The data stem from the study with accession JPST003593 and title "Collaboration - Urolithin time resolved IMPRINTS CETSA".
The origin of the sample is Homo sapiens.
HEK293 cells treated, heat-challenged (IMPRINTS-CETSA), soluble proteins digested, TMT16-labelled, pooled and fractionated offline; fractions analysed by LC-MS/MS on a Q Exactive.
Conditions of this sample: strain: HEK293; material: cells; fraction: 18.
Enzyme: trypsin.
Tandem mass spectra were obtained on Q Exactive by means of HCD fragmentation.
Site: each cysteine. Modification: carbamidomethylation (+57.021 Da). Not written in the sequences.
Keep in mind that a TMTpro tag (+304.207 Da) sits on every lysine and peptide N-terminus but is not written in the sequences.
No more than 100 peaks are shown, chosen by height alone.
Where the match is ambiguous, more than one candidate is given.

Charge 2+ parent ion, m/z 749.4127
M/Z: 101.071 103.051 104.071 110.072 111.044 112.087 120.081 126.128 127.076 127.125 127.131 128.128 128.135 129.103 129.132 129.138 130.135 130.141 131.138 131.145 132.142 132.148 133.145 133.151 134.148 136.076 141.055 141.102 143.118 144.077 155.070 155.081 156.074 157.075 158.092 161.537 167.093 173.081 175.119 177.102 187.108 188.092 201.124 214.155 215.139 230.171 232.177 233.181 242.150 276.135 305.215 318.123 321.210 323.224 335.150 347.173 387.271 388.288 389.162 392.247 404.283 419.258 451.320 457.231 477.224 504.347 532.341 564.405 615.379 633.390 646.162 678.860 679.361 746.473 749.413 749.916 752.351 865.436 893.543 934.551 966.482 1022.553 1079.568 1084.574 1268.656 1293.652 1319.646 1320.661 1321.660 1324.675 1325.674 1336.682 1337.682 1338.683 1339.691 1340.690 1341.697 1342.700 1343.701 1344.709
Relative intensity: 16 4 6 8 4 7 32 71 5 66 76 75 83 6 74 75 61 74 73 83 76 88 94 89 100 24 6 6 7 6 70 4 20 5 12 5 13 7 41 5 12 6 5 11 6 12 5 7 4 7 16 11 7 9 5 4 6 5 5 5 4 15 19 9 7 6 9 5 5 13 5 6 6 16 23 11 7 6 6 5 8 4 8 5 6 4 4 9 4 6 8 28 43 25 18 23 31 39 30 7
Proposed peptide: NLTLFQAACR - very high
PTMs: only the fixed ones
Monoisotopic mass: 1496.8094 Da
Error: +0.9 ppm
Protein's organism: Homo sapiens
Measured neutral mass: 1496.811 Da
Order not fixed by the main ion series: none
Explained peaks: 101.071 imm. Q; 112.087 imm. R-17; 120.081 imm. F; 126.128 tag reporter; 127.125 tag reporter; 127.131 tag reporter; 128.128 tag reporter; 128.135 tag reporter; 129.132 tag reporter; 129.138 tag reporter; 130.135 tag reporter; 130.141 tag reporter; 131.138 tag reporter; 131.145 tag reporter; 132.142 tag reporter; 132.148 tag reporter; 133.145 tag reporter; 133.151 tag reporter; 134.148 tag reporter; 158.092 y1-17; 175.119 y1; 305.215 intact tag; 318.123 y2-17; 335.150 y2; 347.173 int. FQA; 389.162 y3-17; 419.258 b1; 477.224 y4; 504.347 a2; 532.341 b2; 615.379 b3-18; 633.390 b3; 746.473 b4; 749.413 precursor^2+; 749.916 precursor^2+ M+1; 752.351 y6; 865.436 y7; 893.543 b5; 966.482 y8; 1079.568 y9